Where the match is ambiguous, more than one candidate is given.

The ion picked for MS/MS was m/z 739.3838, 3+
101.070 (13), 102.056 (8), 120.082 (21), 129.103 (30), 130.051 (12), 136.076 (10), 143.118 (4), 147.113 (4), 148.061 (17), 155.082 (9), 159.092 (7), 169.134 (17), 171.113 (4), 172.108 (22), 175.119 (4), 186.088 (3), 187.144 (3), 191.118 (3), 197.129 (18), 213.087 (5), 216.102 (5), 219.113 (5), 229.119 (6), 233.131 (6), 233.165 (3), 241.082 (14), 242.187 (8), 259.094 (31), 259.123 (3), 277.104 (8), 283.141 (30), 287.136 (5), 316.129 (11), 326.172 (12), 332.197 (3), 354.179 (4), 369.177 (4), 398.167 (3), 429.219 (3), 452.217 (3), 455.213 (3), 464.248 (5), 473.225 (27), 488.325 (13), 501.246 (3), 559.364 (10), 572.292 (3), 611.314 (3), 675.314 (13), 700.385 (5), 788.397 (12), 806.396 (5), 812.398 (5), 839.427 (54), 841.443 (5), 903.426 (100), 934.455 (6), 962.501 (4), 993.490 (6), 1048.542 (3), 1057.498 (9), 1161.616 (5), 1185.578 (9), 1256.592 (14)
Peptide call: M(ox)IREEIDPGQAFIKVPVEE
Estimated probability: 99%
Other contenders: none
PTMs: oxidation on M1
Precursor mass error: +4.6 ppm
Share of listed intensity explained: 69%
Cleavages seen: 10 of 18
Observed mass: 2215.130 Da
Fragment annotation:
| m/z | ion |
|---|---|
| 903.426 | b7 |
| 839.427 | b7-64 |
| 259.094 | y2-18 |
| 283.141 | internal-PGQ |
| 473.225 | y4 |
| 120.082 | Imm-F |
| 197.129 | b2-64 |
| 148.061 | y1 |
| 1256.592 | b11 |
| 675.314 | b5 |
| 101.070 | Imm-Q |
| 488.325 | internal-FIKV |
| 788.397 | b6 |
| 326.172 | internal-IDP |
| 130.051 | y1-18 |
| 1057.498 | b9 |
| 155.082 | internal-PG |
| 242.187 | internal-IK |
| 102.056 | Imm-E |
| 277.104 | y2 |
| 233.131 | a2 |
| 229.119 | internal-ID |
| 219.113 | internal-AF |
| 700.385 | y6 |
| 213.087 | internal-DP |
| 354.179 | internal-PGQA |
| 611.314 | b5-64 |
| 572.292 | y5 |
| 501.246 | internal-PGQAF |
| 398.167 | internal-DPGQ |
| 452.217 | b7(2+) |
| 186.088 | internal-GQ |
| 332.197 | internal-AFI |
| 191.118 | internal-AF-28 |
| 455.213 | y4-18 |

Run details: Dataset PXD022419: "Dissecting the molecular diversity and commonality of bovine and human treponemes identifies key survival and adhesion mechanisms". Sample conditions: material: cell pellet. The sample was digested using trypsin. Measurements were performed with Q Exactive as the instrument.